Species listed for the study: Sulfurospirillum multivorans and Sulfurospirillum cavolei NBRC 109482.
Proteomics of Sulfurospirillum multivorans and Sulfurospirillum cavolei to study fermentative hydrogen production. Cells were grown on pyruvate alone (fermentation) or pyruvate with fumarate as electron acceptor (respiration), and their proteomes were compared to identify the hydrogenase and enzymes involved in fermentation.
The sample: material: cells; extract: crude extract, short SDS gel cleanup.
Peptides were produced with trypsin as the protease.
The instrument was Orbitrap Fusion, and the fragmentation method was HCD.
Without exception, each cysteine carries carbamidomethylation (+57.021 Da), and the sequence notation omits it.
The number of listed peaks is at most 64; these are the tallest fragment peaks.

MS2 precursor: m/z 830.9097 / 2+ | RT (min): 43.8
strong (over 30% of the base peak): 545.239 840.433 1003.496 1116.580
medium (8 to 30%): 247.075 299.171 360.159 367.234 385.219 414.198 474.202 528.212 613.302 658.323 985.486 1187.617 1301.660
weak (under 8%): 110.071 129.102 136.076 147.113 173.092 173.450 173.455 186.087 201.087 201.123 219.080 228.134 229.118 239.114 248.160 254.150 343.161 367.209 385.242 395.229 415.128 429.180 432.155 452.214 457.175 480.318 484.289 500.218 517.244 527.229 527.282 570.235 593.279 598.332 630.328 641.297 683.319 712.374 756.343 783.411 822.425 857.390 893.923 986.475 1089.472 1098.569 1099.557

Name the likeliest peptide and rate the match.
MDLNAIYGANNVHTK (0.99)

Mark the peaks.
110.071 is Imm-H, 129.102 is y1-H2O, 136.076 is Imm-Y, 147.113 is y1, 186.087 is int(NA), 201.123 is int(DL-CO), 219.080 is a2, 228.134 is int(LN), 229.118 is int(DL), 239.114 is int(HT), 247.075 is b2, 248.160 is y2, 299.171 is int(LNA), 343.161 is int(DLN), 360.159 is b3, 367.209 is y3-H2O, 385.219 is y3, 414.198 is int(DLNA), 457.175 is b4-NH3, 474.202 is b4, 484.289 is y4, 517.244 is a5, 527.229 is b5-H2O, 528.212 is b5-NH3, 545.239 is b5, 598.332 is y5, 630.328 is a6, 641.297 is b6-NH3, 658.323 is b6, 712.374 is y6, 783.411 is y7, 822.425 is y8-H2O, 840.433 is y8, 985.486 is y9-H2O, 986.475 is y9-NH3, 1003.496 is y9, 1098.569 is y10-H2O, 1099.557 is y10-NH3, 1116.580 is y10, 1187.617 is y11, 1301.660 is y12

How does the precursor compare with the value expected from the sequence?
The expected m/z is 830.9092, making the error +0.6 ppm.

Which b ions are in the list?
b2, b3, b4, b5 and b6.